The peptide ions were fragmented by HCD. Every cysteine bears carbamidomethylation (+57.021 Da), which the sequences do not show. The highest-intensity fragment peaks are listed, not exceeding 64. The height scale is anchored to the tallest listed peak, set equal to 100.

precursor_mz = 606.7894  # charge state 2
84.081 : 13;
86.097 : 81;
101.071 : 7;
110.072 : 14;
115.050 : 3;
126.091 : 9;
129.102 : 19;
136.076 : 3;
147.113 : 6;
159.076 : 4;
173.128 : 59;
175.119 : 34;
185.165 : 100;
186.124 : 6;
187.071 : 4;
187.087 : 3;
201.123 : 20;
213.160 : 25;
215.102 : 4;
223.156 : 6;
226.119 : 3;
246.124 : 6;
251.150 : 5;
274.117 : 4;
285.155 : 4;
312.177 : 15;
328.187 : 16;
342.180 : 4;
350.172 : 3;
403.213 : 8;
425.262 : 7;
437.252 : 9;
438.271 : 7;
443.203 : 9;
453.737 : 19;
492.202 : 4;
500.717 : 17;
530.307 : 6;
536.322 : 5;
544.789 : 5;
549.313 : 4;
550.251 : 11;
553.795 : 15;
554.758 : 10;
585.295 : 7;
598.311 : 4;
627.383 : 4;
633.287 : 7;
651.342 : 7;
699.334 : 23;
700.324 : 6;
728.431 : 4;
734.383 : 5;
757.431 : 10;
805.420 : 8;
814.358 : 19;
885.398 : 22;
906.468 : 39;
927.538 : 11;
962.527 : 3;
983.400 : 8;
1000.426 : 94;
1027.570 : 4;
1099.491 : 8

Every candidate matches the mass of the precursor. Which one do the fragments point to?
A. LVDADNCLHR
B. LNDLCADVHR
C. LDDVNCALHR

Choose A, LVDADNCLHR. Matched b and y ions stand at 15 for A, 4 for B and 5 for C.

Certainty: highly likely
Interpreted peaks:
185.17	a2
1000.43	y8
86.10	L/I immonium
175.12	y1
213.16	b2
699.33	y5
885.40	y7
814.36	y6
500.72	y8²⁺
328.19	b3
312.18	y2
110.07	H immonium
550.25	y9²⁺
443.20	y7²⁺
1099.49	y9
983.40	y8-NH3
585.30	y4
425.26	y3
223.16	internal-LH-CO
251.15	internal-LH
187.07	internal-DA
215.10	internal-VD
492.20	y8-NH3²⁺
159.08	internal-DA-CO
350.17	y5²⁺